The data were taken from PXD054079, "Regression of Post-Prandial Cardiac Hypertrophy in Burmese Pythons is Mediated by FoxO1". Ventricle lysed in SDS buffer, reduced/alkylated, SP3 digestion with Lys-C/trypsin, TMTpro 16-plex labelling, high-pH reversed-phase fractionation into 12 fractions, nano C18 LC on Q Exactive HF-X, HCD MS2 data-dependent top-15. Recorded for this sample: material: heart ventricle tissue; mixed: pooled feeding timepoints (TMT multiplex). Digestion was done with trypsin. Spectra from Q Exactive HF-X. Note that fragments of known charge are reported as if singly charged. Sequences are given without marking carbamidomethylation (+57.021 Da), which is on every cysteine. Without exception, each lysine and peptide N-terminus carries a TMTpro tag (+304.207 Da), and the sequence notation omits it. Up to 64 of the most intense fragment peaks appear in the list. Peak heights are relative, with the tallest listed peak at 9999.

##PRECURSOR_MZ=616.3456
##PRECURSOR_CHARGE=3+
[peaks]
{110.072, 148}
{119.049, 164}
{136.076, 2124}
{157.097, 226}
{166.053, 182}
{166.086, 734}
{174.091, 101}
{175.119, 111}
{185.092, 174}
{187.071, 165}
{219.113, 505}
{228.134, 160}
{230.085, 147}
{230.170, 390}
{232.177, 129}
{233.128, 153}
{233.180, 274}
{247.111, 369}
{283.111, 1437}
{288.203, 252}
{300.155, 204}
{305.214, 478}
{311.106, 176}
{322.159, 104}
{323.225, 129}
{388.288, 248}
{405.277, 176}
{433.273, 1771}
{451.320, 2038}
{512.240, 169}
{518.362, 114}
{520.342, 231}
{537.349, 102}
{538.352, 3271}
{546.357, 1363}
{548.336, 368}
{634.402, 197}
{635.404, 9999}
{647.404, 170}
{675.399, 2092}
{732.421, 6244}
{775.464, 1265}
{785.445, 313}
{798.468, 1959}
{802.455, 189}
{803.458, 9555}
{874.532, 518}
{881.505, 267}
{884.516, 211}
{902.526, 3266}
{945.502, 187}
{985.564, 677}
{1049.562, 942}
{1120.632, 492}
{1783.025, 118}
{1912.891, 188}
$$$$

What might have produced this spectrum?
1) QLEGAVM[Oxidation]YPSK [0.99]

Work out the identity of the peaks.
- 136.08: Imm-Y
- 157.10: int PS-CO
- 185.09: int PS
- 187.07: int EG
- 228.13: int GAV
- 247.11: int VM[Oxidation]
- 283.11: int M[Oxidation]Y-CO
- 300.16: int LEG
- 305.21: whole tag
- 311.11: int M[Oxidation]Y
- 405.28: a1
- 433.27: b1
- 451.32: y1
- 518.36: a2
- 520.34: y2-H2O
- 538.35: y2
- 546.36: b2
- 635.40: y3
- 647.40: a3
- 675.40: b3
- 732.42: b4
- 775.46: a5
- 785.45: b5-H2O
- 798.47: y4
- 803.46: b5
- 874.53: a6
- 881.51: y5-CH4SO
- 884.52: b6-H2O
- 902.53: b6
- 945.50: y5
- 985.56: b7-CH4SO
- 1049.56: b7

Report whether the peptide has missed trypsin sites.
No site was missed.

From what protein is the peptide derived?
NADH dehydrogenase [ubiquinone] iron-sulfur protein 2, mitochondrial (NDUFS2, A0A9F2KV97), residues 42 to 52.

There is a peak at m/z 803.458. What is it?
The peak at m/z 803.458 belongs to b5, i.e. the first 5 residues (QLEGA), charge 1+.

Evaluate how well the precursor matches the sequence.
The expected m/z is 616.3458, making the error -0.3 ppm.